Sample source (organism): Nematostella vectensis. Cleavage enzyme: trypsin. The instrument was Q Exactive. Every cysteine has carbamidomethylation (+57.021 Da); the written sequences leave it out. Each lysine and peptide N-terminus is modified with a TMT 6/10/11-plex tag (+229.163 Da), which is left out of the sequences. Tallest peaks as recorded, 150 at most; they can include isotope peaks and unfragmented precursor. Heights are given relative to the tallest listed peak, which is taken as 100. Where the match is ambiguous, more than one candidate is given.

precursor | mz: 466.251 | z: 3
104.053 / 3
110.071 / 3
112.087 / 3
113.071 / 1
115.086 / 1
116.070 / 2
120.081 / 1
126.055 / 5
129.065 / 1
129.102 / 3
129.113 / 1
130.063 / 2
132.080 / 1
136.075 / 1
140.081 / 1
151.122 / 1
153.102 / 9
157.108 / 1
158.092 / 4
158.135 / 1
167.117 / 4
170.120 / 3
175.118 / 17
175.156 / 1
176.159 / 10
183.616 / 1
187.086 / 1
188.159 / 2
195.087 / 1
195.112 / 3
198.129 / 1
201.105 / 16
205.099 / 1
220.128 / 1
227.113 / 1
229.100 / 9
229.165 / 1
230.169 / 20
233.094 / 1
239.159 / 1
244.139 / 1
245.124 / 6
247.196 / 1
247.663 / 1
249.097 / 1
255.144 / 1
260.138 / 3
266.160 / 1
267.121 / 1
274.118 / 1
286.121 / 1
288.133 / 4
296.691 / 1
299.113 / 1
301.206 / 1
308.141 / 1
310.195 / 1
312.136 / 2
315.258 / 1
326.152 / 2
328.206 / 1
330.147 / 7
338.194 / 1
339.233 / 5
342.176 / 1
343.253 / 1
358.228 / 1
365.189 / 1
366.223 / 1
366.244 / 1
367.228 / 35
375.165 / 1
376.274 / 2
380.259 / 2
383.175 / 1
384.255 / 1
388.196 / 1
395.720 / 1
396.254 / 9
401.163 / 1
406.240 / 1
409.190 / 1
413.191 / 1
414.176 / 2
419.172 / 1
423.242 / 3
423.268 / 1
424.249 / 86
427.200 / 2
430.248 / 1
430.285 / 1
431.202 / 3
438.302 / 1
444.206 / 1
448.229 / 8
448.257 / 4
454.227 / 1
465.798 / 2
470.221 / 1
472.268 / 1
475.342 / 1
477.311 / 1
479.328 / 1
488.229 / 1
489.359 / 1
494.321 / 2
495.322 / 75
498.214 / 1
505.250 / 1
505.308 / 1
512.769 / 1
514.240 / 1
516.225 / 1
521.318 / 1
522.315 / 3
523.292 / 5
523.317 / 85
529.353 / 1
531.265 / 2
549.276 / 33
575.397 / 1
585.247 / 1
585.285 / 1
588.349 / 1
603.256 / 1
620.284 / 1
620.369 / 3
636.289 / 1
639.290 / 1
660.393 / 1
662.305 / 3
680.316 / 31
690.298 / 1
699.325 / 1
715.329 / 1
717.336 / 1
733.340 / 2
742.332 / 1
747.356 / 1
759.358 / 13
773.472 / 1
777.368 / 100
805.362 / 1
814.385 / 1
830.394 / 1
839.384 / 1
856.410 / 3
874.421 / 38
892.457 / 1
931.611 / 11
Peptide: HGVPPMTWSR (0.99)
Mods: only the fixed ones
Chemical formula: C60[13C]4H98N17[15N]O15S
Backbone bonds with an ion: 8 of 9
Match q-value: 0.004
Species: Nematostella vectensis
Annotated peaks: 104.053: Imm-M | 110.071: Imm-H | 112.087: Imm-R-NH3 | 129.113: Imm-R | 157.108: y1-H2O+ | 158.092: y1-NH3+ | 167.117: internal PP-CO | 175.118: y1+ | 195.112: internal PP | 201.105: internal PM-CO | 205.099: internal MT-CO | 229.100: internal PM | 230.169: intact tag | 233.094: internal MT | 244.139: y2-H2O+ | 245.124: y2-NH3+ | 260.138: internal TW-CO | 274.118: internal WS | 288.133: internal TW | 312.136: internal PMT-H2O | 326.152: internal PPM | 330.147: internal PMT | 339.233: a1+ | 367.228: b1+ | 375.165: internal TWS | 396.254: a2+ | 401.163: internal MTW-H2O | 406.240: b2-H2O+ | 419.172: internal MTW | 424.249: b2+ | 427.200: internal PPMT | 431.202: y3-NH3+ | 448.229: y3+ | 495.322: a3+ | 505.308: b3-H2O+ | 516.225: internal PMTW | 523.317: b3+ | 531.265: y4-H2O+ | 549.276: y4+ | 603.256: internal PMTWS | 620.369: b4+ | 662.305: y5-H2O+ | 680.316: y5+ | 759.358: y6-H2O+ | 777.368: y6+ | 856.410: y7-H2O+ | 874.421: y7+